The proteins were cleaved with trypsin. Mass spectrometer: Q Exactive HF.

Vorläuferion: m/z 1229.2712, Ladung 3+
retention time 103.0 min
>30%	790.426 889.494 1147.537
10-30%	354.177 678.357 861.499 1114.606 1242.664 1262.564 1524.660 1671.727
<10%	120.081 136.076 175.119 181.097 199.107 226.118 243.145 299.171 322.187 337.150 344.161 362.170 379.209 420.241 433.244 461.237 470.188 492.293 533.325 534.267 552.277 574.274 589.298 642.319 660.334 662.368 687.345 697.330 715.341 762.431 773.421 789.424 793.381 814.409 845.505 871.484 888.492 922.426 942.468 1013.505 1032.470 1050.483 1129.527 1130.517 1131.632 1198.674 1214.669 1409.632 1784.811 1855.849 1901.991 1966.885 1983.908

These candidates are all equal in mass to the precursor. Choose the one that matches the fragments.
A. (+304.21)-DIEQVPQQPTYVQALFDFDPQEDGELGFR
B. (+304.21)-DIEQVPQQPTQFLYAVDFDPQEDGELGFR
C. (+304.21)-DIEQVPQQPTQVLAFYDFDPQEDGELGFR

Best fit: A
Matched ions (b and y): 25 for A, 20 for B and 20 for C.

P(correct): 0.99
Interpreted peaks:
b5	889.494
y10	1147.537
b4	790.426
b8	1242.664
y6	678.357
int. PQQ	354.177
y14	1671.727
y13	1524.660
a5	861.499
y11	1262.564
b7	1114.606
y12	1409.632
b3	662.368
int. PQ	226.118
y4	492.293
y3	379.209
b1	420.241
y15	1784.811
y7	793.381
int. PTYVQA	660.334
b14	1901.991
int. PTYVQ	589.298
int. PTYV	461.237
a4	762.431
y1	175.119
b2	533.325
int. PTY	362.170
int. PTY-H2O	344.161
y16	1855.849
y8	922.426
immonium Y	136.076
int. PT-H2O	181.097
y10-NH3	1130.517
int. PQQPTY	715.341
a8	1214.669
immonium F	120.081
int. PQQPT	552.277
int. PT	199.107
b5-H2O	871.484
y10-H2O	1129.527
int. VQA	299.171
y10^2	574.274
y17	1983.908
int. DPQE	470.188
y2	322.187
y17-NH3	1966.885
y9	1050.483
y9-H2O	1032.470